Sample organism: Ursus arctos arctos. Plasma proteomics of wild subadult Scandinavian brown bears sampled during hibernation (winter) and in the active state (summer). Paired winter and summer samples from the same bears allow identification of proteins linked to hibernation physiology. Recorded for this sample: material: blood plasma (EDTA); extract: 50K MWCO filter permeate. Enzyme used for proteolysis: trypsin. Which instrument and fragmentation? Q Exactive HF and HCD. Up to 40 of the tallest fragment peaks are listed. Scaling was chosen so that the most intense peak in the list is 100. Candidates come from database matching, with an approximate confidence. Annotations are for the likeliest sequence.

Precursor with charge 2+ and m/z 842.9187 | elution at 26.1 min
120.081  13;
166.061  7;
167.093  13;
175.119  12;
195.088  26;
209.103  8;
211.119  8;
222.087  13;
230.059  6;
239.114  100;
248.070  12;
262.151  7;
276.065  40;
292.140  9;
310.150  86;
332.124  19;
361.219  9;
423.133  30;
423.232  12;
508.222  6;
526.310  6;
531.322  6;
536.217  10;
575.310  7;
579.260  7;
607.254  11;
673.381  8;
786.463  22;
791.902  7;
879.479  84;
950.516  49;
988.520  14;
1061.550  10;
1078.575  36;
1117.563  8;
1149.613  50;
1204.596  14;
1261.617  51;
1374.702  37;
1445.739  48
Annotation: 175.119 [y1 +R]; 262.151 [y2 +S]; 361.219 [y3 +V]; 531.322 [y5 +AV]; 879.479 [y8 +PNH]; 950.516 [y9 +A]; 1078.575 [y10 +Q]; 1149.613 [y11 +A]; 575.310 [y11++]; 276.065 [b2 +N(deam)C(cam)]; 423.133 [b3 +F]; 536.217 [b4 +L]; 607.254 [b5 +A]; 1061.550 [y10-NH3]; 248.070 [a2]; 508.222 [a4]; 579.260 [a5]; 209.103 [int(HA)]; 120.081 [immonium F]
Putative IDs: {"N(deam)C(cam)FLAQAPNHAVVSR": "high, 99%"}
Elemental formula: C72H113N23O22S
Calculated monoisotopic mass: 1683.8151 Da
Error: +4.6 ppm
Explained intensity: 44%
Backbone bonds with an ion: 10 of 14
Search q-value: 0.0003